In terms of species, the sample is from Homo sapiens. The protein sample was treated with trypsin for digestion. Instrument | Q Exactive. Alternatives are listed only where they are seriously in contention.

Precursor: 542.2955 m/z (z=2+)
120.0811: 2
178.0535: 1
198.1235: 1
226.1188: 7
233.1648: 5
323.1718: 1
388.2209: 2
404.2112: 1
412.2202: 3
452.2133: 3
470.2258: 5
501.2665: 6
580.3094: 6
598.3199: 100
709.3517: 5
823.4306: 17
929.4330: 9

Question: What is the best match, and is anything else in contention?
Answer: FLPQPPQEK - 0.99

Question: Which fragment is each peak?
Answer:
- 404.21: y3 +QEK
- 501.27: y4 +P
- 598.32: y5 +P
- 823.43: y7 +PQ
- 412.22: y7²⁺
- 580.31: y5-H2O
- 709.35: y6-NH3
- 233.16: a2
- 198.12: int(PQ-CO)
- 226.12: int(PQ)
- 323.17: int(PQP)
- 452.21: int(PPQE)
- 120.08: imm(F)

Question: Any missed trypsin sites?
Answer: Missed cleavages: none.

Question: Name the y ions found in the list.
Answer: y3, y4, y5 and y7.